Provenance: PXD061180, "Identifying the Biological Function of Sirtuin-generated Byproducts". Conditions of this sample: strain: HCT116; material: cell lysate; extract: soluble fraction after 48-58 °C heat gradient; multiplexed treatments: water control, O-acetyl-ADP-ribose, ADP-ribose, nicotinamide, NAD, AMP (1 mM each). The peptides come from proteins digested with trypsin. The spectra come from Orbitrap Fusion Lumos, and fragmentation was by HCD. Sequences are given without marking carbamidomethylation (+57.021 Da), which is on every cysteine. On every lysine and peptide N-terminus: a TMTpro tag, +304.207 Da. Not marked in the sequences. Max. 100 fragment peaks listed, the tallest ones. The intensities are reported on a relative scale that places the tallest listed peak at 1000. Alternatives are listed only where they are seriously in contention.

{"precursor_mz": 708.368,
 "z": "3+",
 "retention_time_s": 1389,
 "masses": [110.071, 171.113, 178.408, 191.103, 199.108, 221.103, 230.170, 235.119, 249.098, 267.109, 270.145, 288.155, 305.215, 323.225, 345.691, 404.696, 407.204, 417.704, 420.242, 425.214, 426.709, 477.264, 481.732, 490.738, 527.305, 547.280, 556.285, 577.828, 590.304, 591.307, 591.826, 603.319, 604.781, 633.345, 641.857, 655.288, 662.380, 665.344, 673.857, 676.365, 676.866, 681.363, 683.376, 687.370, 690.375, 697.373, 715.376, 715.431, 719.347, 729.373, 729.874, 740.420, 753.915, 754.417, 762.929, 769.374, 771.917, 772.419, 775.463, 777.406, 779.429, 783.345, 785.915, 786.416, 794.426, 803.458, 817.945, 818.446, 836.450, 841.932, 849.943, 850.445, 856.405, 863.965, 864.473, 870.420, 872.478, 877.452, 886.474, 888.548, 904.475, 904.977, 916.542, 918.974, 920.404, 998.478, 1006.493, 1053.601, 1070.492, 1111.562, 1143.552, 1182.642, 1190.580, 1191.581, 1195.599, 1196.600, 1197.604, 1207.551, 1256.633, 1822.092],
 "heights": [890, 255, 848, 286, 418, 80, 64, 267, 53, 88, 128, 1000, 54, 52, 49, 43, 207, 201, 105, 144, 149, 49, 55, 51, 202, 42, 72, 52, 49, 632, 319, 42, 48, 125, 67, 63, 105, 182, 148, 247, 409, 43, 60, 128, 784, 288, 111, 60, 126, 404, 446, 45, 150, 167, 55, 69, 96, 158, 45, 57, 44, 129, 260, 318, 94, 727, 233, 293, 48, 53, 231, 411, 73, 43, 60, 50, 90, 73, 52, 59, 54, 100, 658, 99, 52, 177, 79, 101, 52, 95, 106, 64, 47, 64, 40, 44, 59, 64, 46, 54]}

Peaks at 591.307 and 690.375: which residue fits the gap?
Taking the difference yields 99.068, in agreement with valine (V), residue mass 99.068.

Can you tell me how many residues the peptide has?
Number of residues: 16.

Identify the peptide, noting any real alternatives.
{"DGNVLLHEM[Oxidation]QIQHPTA": "confident"}

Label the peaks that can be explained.
110.071 imm(H); 171.113 PT-CO internal; 191.103 y2; 199.108 PT internal; 235.119 HP internal; 249.098 HE-H2O internal; 267.109 HE internal; 270.145 y3-H2O; 288.155 y3; 305.215 intact tag; 407.204 y4-H2O; 420.242 b1; 425.214 y4; 477.264 b2; 527.305 b7^2; 591.307 b3; 591.826 b8^2; 662.380 a4; 665.344 b9^2; 690.375 b4; 729.373 b10^2; 729.874 b10^2 M+1; 775.463 a5; 777.406 b11-NH3^2; 785.915 b11^2; 786.416 b11^2 M+1; 803.458 b5; 849.943 b12^2; 850.445 b12^2 M+1; 877.452 y8-CH4SO; 888.548 a6; 916.542 b6; 1006.493 y9-CH4SO; 1053.601 b7; 1070.492 y9; 1143.552 y10-CH4SO; 1182.642 b8; 1207.551 y10; 1256.633 y11-CH4SO

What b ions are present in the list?
b1, b2, b3, b4, b5, b6, b7, b8, b9, b10, b11 and b12.

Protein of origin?
T-complex protein 1 subunit zeta (CCT6A, P40227), residues 59 to 74.